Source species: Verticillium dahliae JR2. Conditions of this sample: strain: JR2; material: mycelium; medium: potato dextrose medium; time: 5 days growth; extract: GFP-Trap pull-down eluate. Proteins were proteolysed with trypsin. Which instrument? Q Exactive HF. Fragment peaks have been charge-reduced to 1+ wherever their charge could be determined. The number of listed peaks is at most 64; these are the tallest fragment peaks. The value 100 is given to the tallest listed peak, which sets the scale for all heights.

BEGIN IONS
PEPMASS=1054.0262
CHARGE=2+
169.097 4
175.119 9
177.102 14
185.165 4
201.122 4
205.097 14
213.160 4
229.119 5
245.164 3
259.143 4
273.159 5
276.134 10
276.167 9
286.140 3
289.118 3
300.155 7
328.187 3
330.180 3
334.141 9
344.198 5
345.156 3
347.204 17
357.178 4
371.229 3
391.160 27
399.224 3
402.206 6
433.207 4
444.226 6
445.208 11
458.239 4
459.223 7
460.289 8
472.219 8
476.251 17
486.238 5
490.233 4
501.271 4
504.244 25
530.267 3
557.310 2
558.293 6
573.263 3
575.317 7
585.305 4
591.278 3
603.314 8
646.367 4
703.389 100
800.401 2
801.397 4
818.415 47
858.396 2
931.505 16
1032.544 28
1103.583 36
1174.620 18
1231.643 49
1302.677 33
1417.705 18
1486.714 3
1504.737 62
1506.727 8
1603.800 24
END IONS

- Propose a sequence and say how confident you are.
  GFADLVSDAGAATLN[+0.9840]GWLATR (confidence 99%)

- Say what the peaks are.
  y1 +R at 175.12; y2 +T at 276.17; y3 +A at 347.20; y4 +L at 460.29; y5 +W at 646.37; y6 +G at 703.39; y7 +N[+0.9840] at 818.42; y8 +L at 931.51; y9 +T at 1032.54; y10 +A at 1103.58; y11 +A at 1174.62; y12 +G at 1231.64; y13 +A at 1302.68; y14 +D at 1417.71; y15 +S at 1504.74; y16 +V at 1603.80; b2 +GF at 205.10; b3 +A at 276.13; b4 +D at 391.16; b5 +L at 504.24; b6 +V at 603.31; y2-NH3 at 259.14; y3-NH3 at 330.18; y7-H2O at 800.40; b5-H2O at 486.24; b6-H2O at 585.31; b9-H2O at 858.40; a2 at 177.10; a5 at 476.25; a6 at 575.32; internal-LV-CO at 185.17; internal-DL-CO at 201.12; internal-LV at 213.16; internal-DL at 229.12; internal-LN[+0.9840]G at 286.14; internal-ADL at 300.16; internal-DLV at 328.19; internal-FAD at 334.14; internal-ADLV at 399.22; internal-LN[+0.9840]GW at 472.22